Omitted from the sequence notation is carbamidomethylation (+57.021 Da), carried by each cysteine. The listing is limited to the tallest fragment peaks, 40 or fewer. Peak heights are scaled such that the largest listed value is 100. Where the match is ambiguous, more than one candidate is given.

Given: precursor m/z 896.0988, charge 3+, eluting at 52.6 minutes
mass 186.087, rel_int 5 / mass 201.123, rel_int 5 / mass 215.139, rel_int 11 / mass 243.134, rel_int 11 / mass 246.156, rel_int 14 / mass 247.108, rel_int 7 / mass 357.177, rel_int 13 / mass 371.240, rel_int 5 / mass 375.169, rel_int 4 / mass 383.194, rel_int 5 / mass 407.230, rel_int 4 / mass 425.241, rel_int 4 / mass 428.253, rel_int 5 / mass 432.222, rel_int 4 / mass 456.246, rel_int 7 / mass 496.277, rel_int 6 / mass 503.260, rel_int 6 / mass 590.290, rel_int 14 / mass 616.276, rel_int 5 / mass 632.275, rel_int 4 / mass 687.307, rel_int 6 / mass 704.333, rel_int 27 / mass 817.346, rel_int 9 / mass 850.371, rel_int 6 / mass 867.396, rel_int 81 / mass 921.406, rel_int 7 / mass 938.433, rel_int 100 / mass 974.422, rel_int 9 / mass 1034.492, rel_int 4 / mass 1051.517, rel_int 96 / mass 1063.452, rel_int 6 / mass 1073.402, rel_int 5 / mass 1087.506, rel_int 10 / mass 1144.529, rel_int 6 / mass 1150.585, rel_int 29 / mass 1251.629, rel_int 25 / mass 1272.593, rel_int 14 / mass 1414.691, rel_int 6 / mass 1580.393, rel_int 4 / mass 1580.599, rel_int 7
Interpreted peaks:
186.087: internal GQ
201.123: internal TV
215.139: a2
243.134: b2
246.156: y2
357.177: b3
428.253: a4
432.222: y4
456.246: b4
503.260: y5
590.290: y6
616.276: b5
687.307: y7-NH3
704.333: y7
850.371: y8-NH3
867.396: y8
921.406: y9-NH3
938.433: y9
974.422: b8
1034.492: y10-NH3
1051.517: y10
1087.506: b9
1144.529: b10
1150.585: y11
1251.629: y12
1272.593: b11
1414.691: y13
Sequence: IENVCKDDLGQYTVIAYNSAGEAR
Estimated confidence: firm, 99%
Elemental formula: C114H180N32O41S
Theoretical neutral mass: 2685.2704 Da
Bonds covered: 18 of 23
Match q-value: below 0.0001
Protein: Titin (A0A5K4F423)
Order not shown by the fragments: I1-E2, K6-D8, G21-E22, A23-R24

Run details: The sample was sourced from Schistosoma mansoni. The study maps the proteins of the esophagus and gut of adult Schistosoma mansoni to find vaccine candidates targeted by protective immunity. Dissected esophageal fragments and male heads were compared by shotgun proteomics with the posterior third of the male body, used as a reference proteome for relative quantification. The sample: material: esophageal fragment; time: adult, 45 days after mouse infection. The peptides result from digestion with trypsin.